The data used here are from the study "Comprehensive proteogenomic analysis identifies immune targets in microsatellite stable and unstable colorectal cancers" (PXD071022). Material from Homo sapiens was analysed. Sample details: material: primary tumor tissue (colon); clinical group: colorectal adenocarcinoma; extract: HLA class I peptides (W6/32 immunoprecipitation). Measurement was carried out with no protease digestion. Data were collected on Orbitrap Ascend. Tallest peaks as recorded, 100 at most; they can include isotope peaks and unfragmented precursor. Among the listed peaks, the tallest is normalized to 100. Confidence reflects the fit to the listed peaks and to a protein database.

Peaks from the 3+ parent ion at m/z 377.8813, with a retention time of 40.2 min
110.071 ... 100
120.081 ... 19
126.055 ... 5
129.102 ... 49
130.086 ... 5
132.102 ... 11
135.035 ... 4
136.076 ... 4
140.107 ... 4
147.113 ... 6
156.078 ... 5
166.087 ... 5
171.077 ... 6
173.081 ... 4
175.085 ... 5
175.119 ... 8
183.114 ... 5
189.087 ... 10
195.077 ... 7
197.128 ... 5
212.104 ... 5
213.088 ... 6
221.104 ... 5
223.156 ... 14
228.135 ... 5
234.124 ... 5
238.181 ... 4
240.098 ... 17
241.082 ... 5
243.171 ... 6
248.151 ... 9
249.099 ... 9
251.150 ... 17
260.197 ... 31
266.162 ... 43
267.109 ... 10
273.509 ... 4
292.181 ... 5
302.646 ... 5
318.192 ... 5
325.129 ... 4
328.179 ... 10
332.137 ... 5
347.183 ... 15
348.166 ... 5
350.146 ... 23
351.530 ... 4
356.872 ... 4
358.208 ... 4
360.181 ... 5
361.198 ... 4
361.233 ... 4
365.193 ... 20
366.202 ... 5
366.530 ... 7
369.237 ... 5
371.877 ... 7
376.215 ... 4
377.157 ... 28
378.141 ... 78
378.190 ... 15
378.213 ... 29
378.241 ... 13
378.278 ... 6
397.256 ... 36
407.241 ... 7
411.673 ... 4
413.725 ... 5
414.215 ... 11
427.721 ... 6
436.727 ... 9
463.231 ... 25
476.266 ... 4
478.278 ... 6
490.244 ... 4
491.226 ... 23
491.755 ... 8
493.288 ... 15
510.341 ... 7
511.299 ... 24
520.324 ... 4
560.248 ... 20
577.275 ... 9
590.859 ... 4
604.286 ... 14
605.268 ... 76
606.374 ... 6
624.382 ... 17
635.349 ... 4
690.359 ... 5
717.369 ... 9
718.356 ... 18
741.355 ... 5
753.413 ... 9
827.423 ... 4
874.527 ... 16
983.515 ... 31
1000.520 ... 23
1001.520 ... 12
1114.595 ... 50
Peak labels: 110.071 immonium H | 132.102 y1 | 223.156 int. HI-CO | 228.135 int. IN | 240.098 b2-H2O | 241.082 b2-NH3 | 243.171 y2-NH3 | 249.099 int. EH-H2O | 251.150 int. HI | 260.197 y2 | 266.162 int. HK | 267.109 int. EH | 292.181 y7+++ | 302.646 b5-H2O++ | 365.193 int. HIN | 369.237 y6++ | 371.877 precursor-H2O+++ | 397.256 y3 | 427.721 b7-H2O++ | 436.727 b7++ | 478.278 int. HINI | 490.244 b4-H2O | 491.226 b4-NH3 | 493.288 y8-H2O++ | 510.341 y4 | 604.286 b5-H2O | 605.268 b5-NH3 | 624.382 y5 | 717.369 b6-H2O | 718.356 b6-NH3 | 874.527 y7 | 983.515 b8-NH3 | 1000.520 b8 | 1001.520 b8 13C
Proposed peptide: QEHINIHKL (near certain, 99%)
Calculated monoisotopic mass: 1130.6196 Da | Species: Homo sapiens | Precursor neutral mass: 1130.622 Da